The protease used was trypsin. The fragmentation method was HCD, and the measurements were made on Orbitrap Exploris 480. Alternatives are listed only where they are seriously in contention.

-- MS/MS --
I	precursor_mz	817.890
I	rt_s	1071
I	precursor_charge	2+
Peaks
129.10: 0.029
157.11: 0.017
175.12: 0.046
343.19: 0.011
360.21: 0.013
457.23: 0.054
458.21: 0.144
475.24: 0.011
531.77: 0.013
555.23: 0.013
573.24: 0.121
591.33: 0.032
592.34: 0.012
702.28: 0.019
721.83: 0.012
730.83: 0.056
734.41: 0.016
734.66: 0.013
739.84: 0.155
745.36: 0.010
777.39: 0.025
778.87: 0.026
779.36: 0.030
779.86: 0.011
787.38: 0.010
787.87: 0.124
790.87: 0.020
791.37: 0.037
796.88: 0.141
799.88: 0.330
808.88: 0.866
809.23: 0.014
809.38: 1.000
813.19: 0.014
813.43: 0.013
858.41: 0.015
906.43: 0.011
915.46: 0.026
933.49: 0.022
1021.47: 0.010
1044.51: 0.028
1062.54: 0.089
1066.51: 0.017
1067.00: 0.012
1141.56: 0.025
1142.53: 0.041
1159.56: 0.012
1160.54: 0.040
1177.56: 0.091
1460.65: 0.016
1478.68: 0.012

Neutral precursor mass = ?
Taking the proton mass 1.00728 off the m/z and then multiplying by 2 gives 1633.765 Da.

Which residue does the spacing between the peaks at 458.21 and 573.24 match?
Difference 115.03, in line with aspartate (D) (residue mass 115.03).

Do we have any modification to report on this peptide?
No.

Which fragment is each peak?
y1 +R at 175.12; y5 at 591.33; y7 +GE at 777.39; y8 +R at 933.49; y9 +E at 1062.54; y9^2 at 531.77; y10 +D at 1177.56; y12 +WD at 1478.68; y12^2 at 739.84; b2 +RW at 343.19; b3 +D at 458.21; b4 +D at 573.24; b5 +E at 702.28; b12 at 1460.65; b12^2 at 730.83; y1-H2O at 157.11; y10-H2O at 1159.56; y10-NH3 at 1160.54; b4-H2O at 555.23; b12-H2O^2 at 721.83; p-H2O^2 at 808.88; p-NH3^2 at 809.38

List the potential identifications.
RWDDERGESVVMR
Confidence in the match: 0.99
Next best: nothing close